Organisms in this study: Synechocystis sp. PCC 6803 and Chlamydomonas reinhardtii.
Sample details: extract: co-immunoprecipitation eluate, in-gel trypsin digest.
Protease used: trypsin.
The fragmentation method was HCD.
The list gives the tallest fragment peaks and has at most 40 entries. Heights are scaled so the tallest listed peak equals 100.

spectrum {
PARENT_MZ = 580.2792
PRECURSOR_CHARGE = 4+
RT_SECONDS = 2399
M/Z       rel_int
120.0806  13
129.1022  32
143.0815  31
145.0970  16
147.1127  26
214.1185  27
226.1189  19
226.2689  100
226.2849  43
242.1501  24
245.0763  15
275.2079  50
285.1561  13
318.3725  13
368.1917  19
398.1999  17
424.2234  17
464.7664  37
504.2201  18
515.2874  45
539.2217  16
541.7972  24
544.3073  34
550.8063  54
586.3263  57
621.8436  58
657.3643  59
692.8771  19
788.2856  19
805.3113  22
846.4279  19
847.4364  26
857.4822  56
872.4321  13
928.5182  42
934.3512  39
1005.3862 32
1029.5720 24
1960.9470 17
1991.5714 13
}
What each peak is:
- 120.08: immonium F
- 129.10: y1-H2O
- 143.08: AA internal
- 147.11: y1
- 214.12: AAA internal
- 245.08: DE internal
- 275.21: y2
- 285.16: AAAA internal
- 398.20: KPGD internal
- 464.77: y10^2
- 504.22: b5
- 515.29: y11^2
- 541.80: y12-H2O^2
- 544.31: y5
- 550.81: y12^2
- 586.33: y13^2
- 621.84: y14^2
- 657.36: y15^2
- 692.88: y16^2
- 788.29: b8-NH3
- 805.31: b8
- 857.48: y9
- 872.43: y19^2
- 928.52: y10
- 934.35: b9
- 1005.39: b10
- 1029.57: y11
Sequence: FGGNQADDEAAAAATAGGAKPGDKK, probability 99%
Chemical formula: C96H152N30O37
Calculated monoisotopic mass: 2317.0935 Da
Mass error: -2.5 ppm
Cleavages seen: 14 of 24
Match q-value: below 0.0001